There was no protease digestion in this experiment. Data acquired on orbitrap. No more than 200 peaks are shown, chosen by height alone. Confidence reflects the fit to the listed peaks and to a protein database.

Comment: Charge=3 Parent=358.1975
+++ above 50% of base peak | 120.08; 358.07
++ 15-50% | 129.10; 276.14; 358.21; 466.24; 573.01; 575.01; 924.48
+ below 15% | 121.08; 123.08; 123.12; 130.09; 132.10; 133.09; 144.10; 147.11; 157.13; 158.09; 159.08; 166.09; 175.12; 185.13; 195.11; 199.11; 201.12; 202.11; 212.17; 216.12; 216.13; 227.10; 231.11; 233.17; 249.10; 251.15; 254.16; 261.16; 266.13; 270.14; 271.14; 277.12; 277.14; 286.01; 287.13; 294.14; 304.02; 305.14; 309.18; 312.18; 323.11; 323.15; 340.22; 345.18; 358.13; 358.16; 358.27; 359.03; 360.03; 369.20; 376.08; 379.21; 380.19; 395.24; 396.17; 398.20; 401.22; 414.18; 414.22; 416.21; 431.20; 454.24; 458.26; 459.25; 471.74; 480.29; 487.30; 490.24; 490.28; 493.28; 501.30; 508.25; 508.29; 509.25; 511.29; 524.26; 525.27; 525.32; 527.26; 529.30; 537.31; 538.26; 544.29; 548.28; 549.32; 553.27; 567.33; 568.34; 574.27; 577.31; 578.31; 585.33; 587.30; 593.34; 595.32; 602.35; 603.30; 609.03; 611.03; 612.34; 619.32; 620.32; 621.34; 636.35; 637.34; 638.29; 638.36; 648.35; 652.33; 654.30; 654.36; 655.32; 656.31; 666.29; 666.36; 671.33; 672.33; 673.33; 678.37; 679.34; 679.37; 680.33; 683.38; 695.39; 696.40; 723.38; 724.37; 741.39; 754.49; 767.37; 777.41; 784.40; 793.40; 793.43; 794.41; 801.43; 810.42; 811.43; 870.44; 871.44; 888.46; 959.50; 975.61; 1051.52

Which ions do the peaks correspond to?
120.08 (imm(F)) | 121.08 (imm(F) isotope) | 157.13 (a2) | 166.09 (y1) | 185.13 (b2) | 276.14 (y2-H2O) | 277.12 (y2-NH3) | 294.14 (y2) | 345.18 (SKE internal) | 379.21 (IHQ internal) | 380.19 (EIH internal) | 401.22 (y6 2+) | 414.18 (y3-NH3) | 416.21 (ASKE internal) | 431.20 (y3) | 458.26 (SKEI internal) | 471.74 (y8-NH3 2+) | 501.30 (a5) | 508.29 (KEIH internal) | 511.29 (b5-H2O) | 527.26 (y4-NH3) | 529.30 (b5) | 544.29 (y4) | 655.32 (y5-H2O) | 656.31 (y5-NH3) | 673.33 (y5) | 784.40 (y6-NH3) | 801.43 (y6) | 870.44 (y7-H2O) | 871.44 (y7-NH3) | 888.46 (y7) | 959.50 (y8)

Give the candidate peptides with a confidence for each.
LASKEIHQF (near certain, 99%)